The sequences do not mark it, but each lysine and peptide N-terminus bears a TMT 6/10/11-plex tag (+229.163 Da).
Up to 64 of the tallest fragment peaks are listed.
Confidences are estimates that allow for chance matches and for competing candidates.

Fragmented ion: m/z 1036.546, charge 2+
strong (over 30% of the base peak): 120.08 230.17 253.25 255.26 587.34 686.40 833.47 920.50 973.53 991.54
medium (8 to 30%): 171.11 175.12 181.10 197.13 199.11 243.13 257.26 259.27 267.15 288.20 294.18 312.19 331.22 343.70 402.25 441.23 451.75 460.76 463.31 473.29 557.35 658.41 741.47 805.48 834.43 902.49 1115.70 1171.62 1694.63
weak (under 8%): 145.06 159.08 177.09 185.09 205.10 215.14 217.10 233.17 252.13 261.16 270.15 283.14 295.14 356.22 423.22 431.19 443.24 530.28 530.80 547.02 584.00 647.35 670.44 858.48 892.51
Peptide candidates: {"TAANVFSAPTLELFFGSA": 0.99}
Formula: C94[13C]4H147N20[15N]O28; Cleavages seen: 9 of 17; Taxon: Pisum sativum
Ions assigned: 587.34 b4, 686.40 b5, 120.08 imm(F), 920.50 b7, 991.54 b8, 833.47 b6, 230.17 intact tag, 973.53 b8-H2O, 441.23 PTLE internal, 181.10 PT-H2O internal, 902.49 b7-H2O, 658.41 a5, 199.11 PT internal, 331.22 b1, 267.15 FF-CO internal, 294.18 PTL-H2O internal, 243.13 LE internal, 473.29 b3, 402.25 b2, 171.11 PT-CO internal, 1171.62 b10-H2O, 197.13 TL-H2O internal, 312.19 PTL internal, 805.48 a6, 159.08 y2-H2O, 892.51 a7, 270.15 APT internal, 145.06 GS internal, 177.09 y2, 205.10 FG internal, 215.14 TL internal, 252.13 APT-H2O internal, 295.14 FF internal, 261.16 LF internal, 356.22 LEL internal, 233.17 LF-CO internal

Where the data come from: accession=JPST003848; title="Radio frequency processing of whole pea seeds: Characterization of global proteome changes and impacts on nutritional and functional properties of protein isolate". The sample was obtained from Lathyrus oleraceus subsp. oleraceus. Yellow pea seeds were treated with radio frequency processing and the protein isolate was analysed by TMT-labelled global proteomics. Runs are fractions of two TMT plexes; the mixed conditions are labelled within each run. Sample conditions: material: seed protein isolate. Digestion enzyme: trypsin. What were the spectra measured on? Q Exactive.